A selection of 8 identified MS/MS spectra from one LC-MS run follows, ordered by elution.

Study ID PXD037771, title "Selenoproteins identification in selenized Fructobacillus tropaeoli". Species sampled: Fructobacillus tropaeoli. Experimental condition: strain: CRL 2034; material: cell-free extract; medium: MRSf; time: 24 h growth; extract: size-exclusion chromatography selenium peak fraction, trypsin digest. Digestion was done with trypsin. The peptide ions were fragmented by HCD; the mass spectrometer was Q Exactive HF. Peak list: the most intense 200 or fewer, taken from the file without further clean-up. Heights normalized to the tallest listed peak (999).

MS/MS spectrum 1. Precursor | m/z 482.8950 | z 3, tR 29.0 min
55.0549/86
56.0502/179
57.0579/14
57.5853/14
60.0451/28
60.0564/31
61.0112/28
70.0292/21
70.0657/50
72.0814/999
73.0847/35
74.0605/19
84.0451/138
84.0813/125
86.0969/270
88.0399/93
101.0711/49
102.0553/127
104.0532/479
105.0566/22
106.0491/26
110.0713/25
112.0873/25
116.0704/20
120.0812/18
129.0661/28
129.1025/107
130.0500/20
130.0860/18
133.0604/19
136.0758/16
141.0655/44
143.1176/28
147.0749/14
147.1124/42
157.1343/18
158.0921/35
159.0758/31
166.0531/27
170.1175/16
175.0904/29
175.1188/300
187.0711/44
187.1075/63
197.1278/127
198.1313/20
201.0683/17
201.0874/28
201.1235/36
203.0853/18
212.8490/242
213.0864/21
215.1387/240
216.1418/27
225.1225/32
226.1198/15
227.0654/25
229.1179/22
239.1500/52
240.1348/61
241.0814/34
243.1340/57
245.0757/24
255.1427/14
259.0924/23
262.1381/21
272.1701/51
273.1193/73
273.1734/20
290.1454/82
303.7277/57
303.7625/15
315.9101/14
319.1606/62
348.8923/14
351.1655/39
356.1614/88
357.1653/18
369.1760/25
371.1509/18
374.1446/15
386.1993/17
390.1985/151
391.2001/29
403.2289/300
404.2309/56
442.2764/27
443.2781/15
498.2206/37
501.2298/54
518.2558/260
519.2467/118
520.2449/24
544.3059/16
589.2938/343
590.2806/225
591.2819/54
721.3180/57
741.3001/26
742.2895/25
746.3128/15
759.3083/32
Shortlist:
* QKEEEDVADIDR 99%
Modifications: none
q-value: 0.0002
Observed mass: 1445.663 Da
Identified fragments: imm V (72.08) | imm V isotope (73.08) | imm E-H2O (84.05) | imm K-NH3 (84.08) | imm L/I (86.10) | imm D (88.04) | a(1) (101.07) | imm E (102.06) | imm R-NH3 (112.09) | y(1)-NH3 (158.09) | int. AD-CO (159.08) | y(1) (175.12) | int. AD (187.07) | int. DI-CO (201.12) | int. ED-H2O (227.07) | int. DI (229.12) | b(2)-H2O (239.15) | b(2)-NH3 (240.13) | int. EE-H2O (241.08) | int. ED (245.08) | int. EE (259.09) | y(2)-NH3 (273.12) | y(2) (290.15) | b(3)-NH3 (369.18) | b(6)-H2O²⁺ (371.15) | b(3) (386.20) | y(3) (403.23) | y(3) isotope (404.23) | b(4)-NH3 (498.22) | y(4)-NH3 (501.23) | y(4) (518.26) | y(5) (589.29) | b(6)-H2O (741.30) | b(6)-NH3 (742.29) | b(6) (759.31)

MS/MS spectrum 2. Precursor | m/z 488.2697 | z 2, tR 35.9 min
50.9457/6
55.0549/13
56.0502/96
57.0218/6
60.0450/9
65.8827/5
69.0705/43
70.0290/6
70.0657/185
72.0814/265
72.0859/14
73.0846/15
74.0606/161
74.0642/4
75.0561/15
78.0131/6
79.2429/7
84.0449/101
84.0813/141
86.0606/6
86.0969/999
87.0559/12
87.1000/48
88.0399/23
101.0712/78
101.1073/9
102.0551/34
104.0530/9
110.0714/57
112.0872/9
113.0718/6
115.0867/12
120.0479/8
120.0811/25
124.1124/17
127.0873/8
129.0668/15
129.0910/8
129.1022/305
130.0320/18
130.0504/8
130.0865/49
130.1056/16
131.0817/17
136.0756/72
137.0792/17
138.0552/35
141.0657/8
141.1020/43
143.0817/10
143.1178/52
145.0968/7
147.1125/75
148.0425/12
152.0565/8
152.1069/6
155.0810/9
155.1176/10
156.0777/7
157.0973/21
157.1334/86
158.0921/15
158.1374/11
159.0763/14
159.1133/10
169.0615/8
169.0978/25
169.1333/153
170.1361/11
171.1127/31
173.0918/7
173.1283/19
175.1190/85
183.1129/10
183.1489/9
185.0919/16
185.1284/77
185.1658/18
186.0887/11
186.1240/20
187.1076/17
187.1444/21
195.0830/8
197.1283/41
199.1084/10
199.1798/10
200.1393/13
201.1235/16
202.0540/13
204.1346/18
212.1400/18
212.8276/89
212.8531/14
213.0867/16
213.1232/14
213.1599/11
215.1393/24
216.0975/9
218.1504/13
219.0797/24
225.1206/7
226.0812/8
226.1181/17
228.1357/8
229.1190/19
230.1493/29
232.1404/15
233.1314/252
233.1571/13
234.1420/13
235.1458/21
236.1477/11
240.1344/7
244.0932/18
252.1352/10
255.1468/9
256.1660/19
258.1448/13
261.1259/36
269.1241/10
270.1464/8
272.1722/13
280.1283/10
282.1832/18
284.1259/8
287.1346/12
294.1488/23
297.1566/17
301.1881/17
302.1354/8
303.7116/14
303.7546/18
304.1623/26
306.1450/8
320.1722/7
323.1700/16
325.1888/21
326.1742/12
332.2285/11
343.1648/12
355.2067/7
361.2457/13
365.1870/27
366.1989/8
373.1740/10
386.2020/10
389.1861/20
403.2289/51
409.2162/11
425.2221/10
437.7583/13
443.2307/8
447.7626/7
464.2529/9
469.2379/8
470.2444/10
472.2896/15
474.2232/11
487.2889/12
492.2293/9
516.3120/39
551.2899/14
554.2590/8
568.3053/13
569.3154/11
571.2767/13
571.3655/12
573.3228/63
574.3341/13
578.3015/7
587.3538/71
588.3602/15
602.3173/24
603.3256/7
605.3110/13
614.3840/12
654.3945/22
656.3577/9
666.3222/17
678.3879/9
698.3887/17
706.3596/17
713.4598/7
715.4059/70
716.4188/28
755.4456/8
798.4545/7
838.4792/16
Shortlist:
* M[+15.9949]IQALVER 99%
Modifications: oxidation on M1
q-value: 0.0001
Observed mass: 974.525 Da
Identified fragments: imm V (72.08) | imm V isotope (73.08) | imm E-H2O (84.04) | imm L/I (86.10) | imm L/I isotope (87.10) | imm Q (101.07) | imm E (102.06) | imm M (104.05) | imm R-NH3 (112.09) | a(1) (120.05) | y(1)-NH3 (158.09) | y(1) (175.12) | b(2)-CH4SO (197.13) | a(2) (233.13) | b(2) (261.13) | y(2)-NH3 (287.13) | y(2) (304.16) | b(3)-CH4SO (325.19) | y(3)-NH3 (386.20) | b(3) (389.19) | y(3) (403.23) | y(4) (516.31) | y(5) (587.35) | y(5) isotope (588.36) | y(6)-NH3 (698.39) | y(6) (715.41)

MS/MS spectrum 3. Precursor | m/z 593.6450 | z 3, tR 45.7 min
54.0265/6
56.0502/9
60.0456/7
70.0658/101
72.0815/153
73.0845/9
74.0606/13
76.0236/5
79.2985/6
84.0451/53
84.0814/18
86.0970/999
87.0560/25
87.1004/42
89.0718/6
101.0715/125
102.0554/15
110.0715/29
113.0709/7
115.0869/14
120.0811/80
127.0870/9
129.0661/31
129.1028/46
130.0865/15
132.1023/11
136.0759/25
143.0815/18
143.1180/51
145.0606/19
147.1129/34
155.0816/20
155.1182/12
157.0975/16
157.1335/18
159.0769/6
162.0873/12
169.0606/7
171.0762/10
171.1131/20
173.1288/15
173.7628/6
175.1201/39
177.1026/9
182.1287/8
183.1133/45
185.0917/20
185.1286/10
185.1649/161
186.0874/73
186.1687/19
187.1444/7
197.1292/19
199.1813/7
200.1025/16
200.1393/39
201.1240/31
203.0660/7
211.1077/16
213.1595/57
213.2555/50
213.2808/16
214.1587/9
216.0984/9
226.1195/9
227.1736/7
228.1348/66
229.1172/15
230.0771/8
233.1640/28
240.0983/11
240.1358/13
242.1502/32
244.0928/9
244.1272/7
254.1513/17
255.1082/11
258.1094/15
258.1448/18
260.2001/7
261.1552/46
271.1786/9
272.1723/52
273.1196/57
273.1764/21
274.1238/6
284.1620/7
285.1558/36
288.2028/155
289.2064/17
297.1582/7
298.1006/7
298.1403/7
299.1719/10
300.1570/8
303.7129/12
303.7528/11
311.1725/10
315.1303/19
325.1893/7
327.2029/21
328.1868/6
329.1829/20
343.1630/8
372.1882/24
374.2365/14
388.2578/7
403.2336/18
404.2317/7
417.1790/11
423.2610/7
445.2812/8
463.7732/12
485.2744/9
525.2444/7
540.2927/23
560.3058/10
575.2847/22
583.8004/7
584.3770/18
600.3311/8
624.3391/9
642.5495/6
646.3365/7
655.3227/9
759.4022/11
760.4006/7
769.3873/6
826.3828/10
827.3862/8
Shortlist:
* AGLSGQVLNLGNDHDIR 99%
Modifications: none
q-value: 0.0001
Observed mass: 1777.913 Da
Identified fragments: imm S (60.05) | imm V (72.08) | imm V isotope (73.08) | imm Q-NH3 (84.05) | imm L/I (86.10) | imm N (87.06) | imm L/I isotope (87.10) | a(2) (101.07) | imm H (110.07) | b(2) (129.07) | int. GL-CO (143.12) | int. SG (145.06) | int. GL (171.11) | int. LS-CO (173.13) | y(1) (175.12) | int. LS-H2O (183.11) | int. VL-CO (185.16) | int. GQ (186.09) | int. VL-CO isotope (186.17) | int. QV-CO (200.14) | int. LS (201.12) | int. VL (213.16) | a(3) (214.16) | int. QV (228.13) | int. DI (229.12) | int. ND (230.08) | int. GLS-H2O (240.14) | b(3) (242.15) | int. SGQ-H2O (255.11) | int. GLS (258.14) | y(2)-NH3 (271.18) | int. SGQ (273.12) | int. SGQ isotope (274.12) | int. GQV (285.16) | y(2) (288.20) | y(2) isotope (289.21) | b(4)-H2O (311.17) | int. VLN (327.20) | b(4) (329.18) | int. SGQV (372.19) | y(3) (403.23) | y(4) (540.29) | y(10)-NH3²⁺ (575.28) | y(10)²⁺ (583.80) | y(11)-H2O²⁺ (624.34) | y(5) (655.32) | y(14)²⁺ (769.39) | y(7) (826.38) | y(7) isotope (827.39)

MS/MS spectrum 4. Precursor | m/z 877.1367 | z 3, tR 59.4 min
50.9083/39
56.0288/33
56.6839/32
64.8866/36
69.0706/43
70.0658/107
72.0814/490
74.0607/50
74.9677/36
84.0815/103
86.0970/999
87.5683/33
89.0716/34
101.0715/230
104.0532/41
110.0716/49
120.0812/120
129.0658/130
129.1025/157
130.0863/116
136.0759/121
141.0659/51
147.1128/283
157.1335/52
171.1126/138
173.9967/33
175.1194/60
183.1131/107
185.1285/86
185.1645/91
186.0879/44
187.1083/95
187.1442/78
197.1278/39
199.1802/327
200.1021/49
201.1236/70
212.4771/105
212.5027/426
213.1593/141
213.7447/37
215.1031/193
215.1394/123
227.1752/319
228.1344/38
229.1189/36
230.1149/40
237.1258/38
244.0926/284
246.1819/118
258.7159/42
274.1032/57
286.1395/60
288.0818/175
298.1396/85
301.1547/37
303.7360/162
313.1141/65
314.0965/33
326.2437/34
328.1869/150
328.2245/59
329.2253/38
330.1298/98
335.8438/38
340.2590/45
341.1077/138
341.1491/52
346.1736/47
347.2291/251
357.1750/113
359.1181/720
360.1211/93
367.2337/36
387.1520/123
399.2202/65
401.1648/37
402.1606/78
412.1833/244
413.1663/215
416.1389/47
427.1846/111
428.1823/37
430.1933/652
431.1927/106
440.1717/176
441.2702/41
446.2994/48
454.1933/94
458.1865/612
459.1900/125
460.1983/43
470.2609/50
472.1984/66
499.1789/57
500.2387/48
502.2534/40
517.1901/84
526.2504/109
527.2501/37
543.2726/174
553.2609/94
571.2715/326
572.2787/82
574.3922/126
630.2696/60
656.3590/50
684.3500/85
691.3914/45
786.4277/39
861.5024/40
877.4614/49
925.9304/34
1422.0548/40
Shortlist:
* AGDDVIIITGDQDLTQLATDKVTVK 99%
Modifications: none
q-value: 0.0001
Observed mass: 2628.388 Da
Identified fragments: imm V (72.08) | y(1)²⁺ (74.06) | imm K-NH3 (84.08) | imm L/I (86.10) | a(2) (101.07) | b(2) (129.07) | y(1)-H2O (129.10) | y(1)-NH3 (130.09) | y(1) (147.11) | int. LA-CO (157.13) | int. VT-H2O (183.11) | int. LA (185.13) | int. VI-CO (185.16) | int. DV-CO (187.11) | int. II-CO (199.18) | int. VT (201.12) | int. VI (213.16) | int. DV (215.10) | y(4)-NH3²⁺ (215.14) | int. II (227.18) | int. DL (229.12) | int. TQ (230.11) | b(3) (244.09) | y(2) (246.18) | int. TGD (274.10) | int. GDD (288.08) | int. VII (326.24) | int. DVI (328.19) | int. IIT (328.22) | int. DDV (330.13) | int. III (340.26) | b(4)-H2O (341.11) | y(3) (347.23) | int. QDL (357.18) | b(4) (359.12) | b(4) isotope (360.12) | int. GDDV (387.15) | int. TGDQ (402.16) | int. GDQD (416.14) | a(5) (430.19) | a(5) isotope (431.19) | int. DVII (441.27) | y(4) (446.30) | b(5) (458.19) | b(5) isotope (459.19) | b(6)-H2O (553.26) | b(6) (571.27) | b(6) isotope (572.28) | y(5) (574.39) | a(7) (656.36) | b(7) (684.35) | y(8) (861.50)

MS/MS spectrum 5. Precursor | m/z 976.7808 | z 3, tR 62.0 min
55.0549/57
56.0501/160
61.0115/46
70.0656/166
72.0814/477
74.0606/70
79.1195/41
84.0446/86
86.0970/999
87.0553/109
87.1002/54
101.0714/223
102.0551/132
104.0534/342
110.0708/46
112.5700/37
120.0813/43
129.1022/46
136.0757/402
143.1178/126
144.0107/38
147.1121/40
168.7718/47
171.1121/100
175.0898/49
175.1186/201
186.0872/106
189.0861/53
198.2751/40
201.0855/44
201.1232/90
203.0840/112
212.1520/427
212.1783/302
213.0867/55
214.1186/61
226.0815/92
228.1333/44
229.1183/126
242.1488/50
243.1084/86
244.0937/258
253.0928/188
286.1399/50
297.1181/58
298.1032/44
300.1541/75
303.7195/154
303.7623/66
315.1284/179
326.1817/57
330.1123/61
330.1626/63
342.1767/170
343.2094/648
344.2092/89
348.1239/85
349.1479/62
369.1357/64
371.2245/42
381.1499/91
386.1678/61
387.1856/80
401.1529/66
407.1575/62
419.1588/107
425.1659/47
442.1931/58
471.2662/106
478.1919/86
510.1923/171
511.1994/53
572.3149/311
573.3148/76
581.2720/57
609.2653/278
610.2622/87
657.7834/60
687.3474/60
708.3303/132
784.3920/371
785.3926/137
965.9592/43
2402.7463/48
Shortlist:
* DHQEVVEYANEAMTDLGIEPDTQPAR 90%
Modifications: none
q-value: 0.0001
Observed mass: 2927.321 Da
Identified fragments: imm P (70.07) | imm V (72.08) | imm T (74.06) | imm E-H2O (84.04) | imm L/I (86.10) | imm N (87.06) | imm L/I isotope (87.10) | imm Q (101.07) | imm E (102.06) | imm M (104.05) | imm H (110.07) | imm Y (136.08) | int. LG-CO (143.12) | int. LG (171.11) | int. AM-CO (175.09) | y(1) (175.12) | int. AN (186.09) | int. EA (201.09) | int. EV-CO (201.12) | int. AM (203.08) | int. PD (213.09) | int. NE-H2O (226.08) | int. EV (229.12) | int. NE (244.09) | b(2) (253.09) | int. DLG (286.14) | int. ANE-H2O (297.12) | int. GIE (300.15) | int. ANE (315.13) | y(3)-NH3 (326.18) | int. MTD-H2O (330.11) | int. TDL (330.16) | y(3) (343.21) | y(3) isotope (344.21) | int. MTD (348.12) | int. YAN (349.15) | b(3) (381.15) | int. ANEA (386.17) | int. TDLG (387.19) | int. AMTD (419.16) | int. PDTQ (442.19) | y(4) (471.27) | int. EYAN (478.19) | b(4) (510.19) | b(4) isotope (511.20) | y(5) (572.31) | y(5) isotope (573.31) | b(5) (609.27) | b(11)²⁺ (657.78) | y(6) (687.35) | b(6) (708.33) | y(7) (784.39) | y(7) isotope (785.39)

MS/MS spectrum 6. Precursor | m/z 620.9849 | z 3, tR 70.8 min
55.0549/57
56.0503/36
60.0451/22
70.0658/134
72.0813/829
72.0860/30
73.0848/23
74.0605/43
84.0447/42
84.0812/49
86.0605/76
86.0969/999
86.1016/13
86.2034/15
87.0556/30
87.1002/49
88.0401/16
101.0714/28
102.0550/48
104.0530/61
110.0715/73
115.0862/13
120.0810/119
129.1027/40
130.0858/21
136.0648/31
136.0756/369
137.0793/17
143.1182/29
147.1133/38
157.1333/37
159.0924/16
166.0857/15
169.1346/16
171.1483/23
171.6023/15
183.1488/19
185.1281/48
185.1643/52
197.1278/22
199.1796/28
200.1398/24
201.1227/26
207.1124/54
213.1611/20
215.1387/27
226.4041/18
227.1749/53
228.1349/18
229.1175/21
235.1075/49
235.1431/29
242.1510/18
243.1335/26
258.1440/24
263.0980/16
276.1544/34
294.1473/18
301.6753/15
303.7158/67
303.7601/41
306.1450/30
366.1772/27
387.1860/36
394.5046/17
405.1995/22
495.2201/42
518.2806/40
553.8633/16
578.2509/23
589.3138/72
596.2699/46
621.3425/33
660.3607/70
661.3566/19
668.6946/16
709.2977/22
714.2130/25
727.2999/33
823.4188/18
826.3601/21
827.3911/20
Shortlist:
* DIHETMVLVYAALEEK 99%
Modifications: none
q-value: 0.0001
Observed mass: 1859.933 Da
Identified fragments: imm V (72.08) | imm V isotope (73.08) | y(1)²⁺ (74.06) | imm E-H2O (84.04) | imm K-NH3 (84.08) | imm L/I (86.10) | a(1) (88.04) | imm E (102.06) | imm M (104.05) | imm H (110.07) | y(1)-H2O (129.10) | y(1)-NH3 (130.09) | imm Y (136.08) | imm Y isotope (137.08) | y(1) (147.11) | int. AL-CO (157.13) | int. AL (185.13) | int. VL-CO (185.16) | a(2) (201.12) | int. YA-CO (207.11) | int. VL (213.16) | int. LE-CO (215.14) | b(2) (229.12) | int. YA (235.11) | int. LE (243.13) | y(2)-H2O (258.14) | y(2) (276.15) | int. YAA (306.15) | b(3) (366.18) | y(3)-H2O (387.19) | y(3) (405.20) | b(4) (495.22) | y(4) (518.28) | b(5)-H2O (578.25) | y(5) (589.31) | b(5) (596.27) | y(6) (660.36) | b(6)-H2O (709.30) | b(6) (727.30) | y(7) (823.42) | b(7) (826.36)

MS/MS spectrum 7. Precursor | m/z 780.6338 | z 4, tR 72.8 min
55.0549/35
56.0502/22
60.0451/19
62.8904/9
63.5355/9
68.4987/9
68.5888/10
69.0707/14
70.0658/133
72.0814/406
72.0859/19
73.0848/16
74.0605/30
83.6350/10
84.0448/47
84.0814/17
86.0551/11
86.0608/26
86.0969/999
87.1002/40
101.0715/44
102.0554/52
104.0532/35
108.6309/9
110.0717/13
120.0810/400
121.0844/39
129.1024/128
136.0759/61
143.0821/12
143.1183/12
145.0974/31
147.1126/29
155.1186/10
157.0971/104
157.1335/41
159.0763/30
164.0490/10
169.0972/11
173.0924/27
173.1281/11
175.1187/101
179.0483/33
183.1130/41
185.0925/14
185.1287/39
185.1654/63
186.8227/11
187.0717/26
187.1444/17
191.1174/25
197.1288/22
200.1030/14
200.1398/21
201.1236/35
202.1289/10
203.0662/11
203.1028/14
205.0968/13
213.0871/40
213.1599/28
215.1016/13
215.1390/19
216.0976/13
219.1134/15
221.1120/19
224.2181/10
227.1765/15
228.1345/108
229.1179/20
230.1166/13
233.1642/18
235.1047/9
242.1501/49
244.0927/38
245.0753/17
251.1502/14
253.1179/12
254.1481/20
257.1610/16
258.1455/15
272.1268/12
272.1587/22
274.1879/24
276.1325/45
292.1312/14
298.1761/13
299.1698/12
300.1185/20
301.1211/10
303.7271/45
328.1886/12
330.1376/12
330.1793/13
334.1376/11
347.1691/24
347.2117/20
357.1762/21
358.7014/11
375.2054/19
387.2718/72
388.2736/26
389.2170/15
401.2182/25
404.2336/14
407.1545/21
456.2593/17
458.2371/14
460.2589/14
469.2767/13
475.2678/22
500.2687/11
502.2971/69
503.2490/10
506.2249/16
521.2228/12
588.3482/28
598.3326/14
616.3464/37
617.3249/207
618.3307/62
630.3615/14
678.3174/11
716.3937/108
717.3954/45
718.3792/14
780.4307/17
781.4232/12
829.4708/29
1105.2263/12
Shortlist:
* GVAFGALFPDSPDTM[+15.9949]HQVGEFALVDDLVR 90%
Modifications: oxidation on M15
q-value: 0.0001
Observed mass: 3118.506 Da
Identified fragments: imm S (60.05) | imm P (70.07) | imm V (72.08) | imm V isotope (73.08) | imm T (74.06) | imm E-H2O (84.04) | imm L/I (86.10) | imm L/I isotope (87.10) | imm Q (101.07) | imm E (102.06) | imm M (104.05) | imm H (110.07) | imm F (120.08) | imm F isotope (121.08) | a(2) (129.10) | b(2) (157.10) | int. AL-CO (157.13) | int. GE-CO (159.08) | y(1) (175.12) | int. SP (185.09) | int. AL (185.13) | int. LV-CO (185.17) | int. GE (187.07) | int. AF-CO (191.12) | a(3) (200.14) | int. DL-CO (201.12) | int. DL-CO isotope (202.13) | int. DS (203.07) | int. FG (205.10) | int. PD (213.09) | int. LV (213.16) | int. VD (215.10) | int. AF (219.11) | b(3) (228.13) | int. DL (229.12) | int. GAL (242.15) | y(2)-NH3 (257.16) | y(2) (274.19) | int. AFG (276.13) | int. PDS (300.12) | int. LVD (328.19) | int. GEF (334.14) | int. AFGA (347.17) | y(6)²⁺ (358.70) | b(4) (375.21) | y(3) (387.27) | y(3) isotope (388.27) | int. FGAL (389.22) | y(4) (502.30) | a(7) (588.35) | b(7)-H2O (598.33) | b(7) (616.35) | y(5) (617.32) | y(5) isotope (618.33) | y(6) (716.39) | y(6) isotope (717.40) | y(7) (829.47)

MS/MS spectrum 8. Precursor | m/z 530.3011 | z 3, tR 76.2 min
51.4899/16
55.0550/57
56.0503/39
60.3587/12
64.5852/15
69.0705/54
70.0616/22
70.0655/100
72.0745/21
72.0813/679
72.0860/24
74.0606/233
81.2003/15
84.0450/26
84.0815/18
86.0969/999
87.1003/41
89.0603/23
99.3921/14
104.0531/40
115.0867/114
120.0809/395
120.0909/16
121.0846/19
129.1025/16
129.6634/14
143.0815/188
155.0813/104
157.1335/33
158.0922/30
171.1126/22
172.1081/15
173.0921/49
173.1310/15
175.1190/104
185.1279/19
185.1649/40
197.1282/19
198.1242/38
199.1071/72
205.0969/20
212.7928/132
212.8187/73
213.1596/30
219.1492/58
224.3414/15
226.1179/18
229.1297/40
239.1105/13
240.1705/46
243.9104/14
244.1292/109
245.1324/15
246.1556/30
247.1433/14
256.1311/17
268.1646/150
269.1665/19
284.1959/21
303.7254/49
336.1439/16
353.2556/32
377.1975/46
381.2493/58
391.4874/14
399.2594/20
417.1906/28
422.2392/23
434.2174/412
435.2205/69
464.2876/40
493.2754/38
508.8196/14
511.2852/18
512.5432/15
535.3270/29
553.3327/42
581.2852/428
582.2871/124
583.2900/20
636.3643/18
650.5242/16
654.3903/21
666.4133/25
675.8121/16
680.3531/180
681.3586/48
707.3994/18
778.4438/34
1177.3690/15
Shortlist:
* AATPGILTAIVFGMAR 99%
Modifications: none
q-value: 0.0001
Observed mass: 1587.881 Da
Identified fragments: imm P (70.07) | imm V (72.08) | imm T (74.06) | imm L/I (86.10) | imm L/I isotope (87.10) | imm M (104.05) | a(2) (115.09) | imm F (120.08) | imm F isotope (121.08) | b(2) (143.08) | int. PG (155.08) | int. AI-CO (157.13) | y(1)-NH3 (158.09) | int. GI (171.11) | int. AT (173.09) | y(1) (175.12) | int. AI (185.13) | int. IV-CO (185.16) | int. TP (199.11) | int. FG (205.10) | int. IV (213.16) | int. VF-CO (219.15) | b(3)-H2O (226.12) | y(2)-NH3 (229.13) | b(3) (244.13) | b(3) isotope (245.13) | y(2) (246.16) | int. VF (247.14) | int. TPG (256.13) | int. PGI (268.16) | int. PGI isotope (269.17) | int. GIL (284.20) | y(3) (377.20) | int. PGIL (381.25) | int. ILTA (399.26) | y(4)-NH3 (417.19) | y(4) (434.22) | y(4) isotope (435.22) | b(6)-H2O (493.28) | b(6) (511.29) | int. PGILTA (553.33) | y(5) (581.29) | y(5) isotope (582.29) | y(5) 2nd isotope (583.29) | y(6) (680.35) | y(6) isotope (681.36) | b(9)-H2O (778.44)